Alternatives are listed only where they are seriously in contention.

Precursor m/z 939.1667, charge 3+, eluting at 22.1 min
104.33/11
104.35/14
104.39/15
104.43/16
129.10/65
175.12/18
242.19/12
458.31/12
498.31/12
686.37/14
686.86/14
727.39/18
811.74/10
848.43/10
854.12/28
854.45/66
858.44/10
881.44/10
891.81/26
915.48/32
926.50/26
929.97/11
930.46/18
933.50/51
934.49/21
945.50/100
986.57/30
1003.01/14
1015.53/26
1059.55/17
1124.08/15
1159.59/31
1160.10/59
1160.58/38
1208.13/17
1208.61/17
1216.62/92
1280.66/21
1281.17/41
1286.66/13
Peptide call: AAIKNAEIDKRQDFNDAQVTEVLAR (confidence 99%)
Molecular formula: C120H199N37O41; Monoisotopic mass: 2814.4624 Da; Error: +5.6 ppm; Source protein: Aspartyl/glutamyl-tRNA amidotransferase subunit B-related protein (DEACI_1271, A0A8S0Y0U8); Position in protein: 33-57
Annotation: 945.50 (y16²⁺), 1216.62 (y21²⁺), 854.45 (y22³⁺ 13C), 1160.10 (y20²⁺ 13C), 933.50 (parent-NH3³⁺), 1159.59 (y20²⁺), 986.57 (y9), 854.12 (y22³⁺), 891.81 (y23³⁺), 926.50 (b9), 1280.66 (y22²⁺), 175.12 (y1), 727.39 (b13²⁺), 1059.55 (y18²⁺), 1124.08 (y19²⁺), 1003.01 (y17²⁺), 498.31 (b5), 458.31 (y4), 242.19 (internal IK), 881.44 (y15²⁺)

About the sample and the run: Organism: Acididesulfobacillus acetoxydans. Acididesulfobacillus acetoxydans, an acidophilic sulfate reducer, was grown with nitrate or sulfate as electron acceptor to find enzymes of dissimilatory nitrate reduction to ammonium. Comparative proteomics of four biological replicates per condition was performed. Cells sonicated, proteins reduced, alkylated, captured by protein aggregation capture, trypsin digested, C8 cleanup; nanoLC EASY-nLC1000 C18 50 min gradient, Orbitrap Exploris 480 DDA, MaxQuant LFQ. Peptides were generated by digestion with trypsin. Acquired on Orbitrap Exploris 480 with HCD.